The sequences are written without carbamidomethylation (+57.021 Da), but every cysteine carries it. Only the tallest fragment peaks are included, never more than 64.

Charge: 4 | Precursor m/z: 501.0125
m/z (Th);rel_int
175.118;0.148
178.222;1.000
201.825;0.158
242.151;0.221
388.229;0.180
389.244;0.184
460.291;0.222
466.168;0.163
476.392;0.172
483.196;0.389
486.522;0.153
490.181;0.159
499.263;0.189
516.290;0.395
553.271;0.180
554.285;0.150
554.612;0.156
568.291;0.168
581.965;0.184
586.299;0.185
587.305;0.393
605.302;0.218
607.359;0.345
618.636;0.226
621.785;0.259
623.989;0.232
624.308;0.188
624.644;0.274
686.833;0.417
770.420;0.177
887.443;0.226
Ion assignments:
- 175.118: y(1)
- 242.151: b(2)
- 388.229: y(3)
- 499.263: y(4)-17
- 516.290: y(4)
- 554.285: y(12)^3
- 587.305: y(13)^3
- 686.833: b(10)^2
- 887.443: y(7)
Best candidate: LQVK[+114.0429]EHQHEEIQNVR
Conf.: 99%
Modifications: a diglycine remnant of ubiquitin on K4
Chemical formula: C84H137N29O28
Theoretical neutral mass: 2000.0188 Da
Error: +1.1 ppm
Explained intensity: 30%
Protein match: Atlastin-3 (ATL3, Q6DD88)
Organism: Homo sapiens
Precursor neutral mass: 2000.021 Da
Residues the ladder does not order: L1-Q2, K4-H8, N13-V14

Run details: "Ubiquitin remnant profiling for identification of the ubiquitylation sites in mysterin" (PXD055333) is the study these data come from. Material from Homo sapiens was analysed. Protein digestion was performed with trypsin. Spectra from Orbitrap Fusion Lumos, fragmentation method HCD.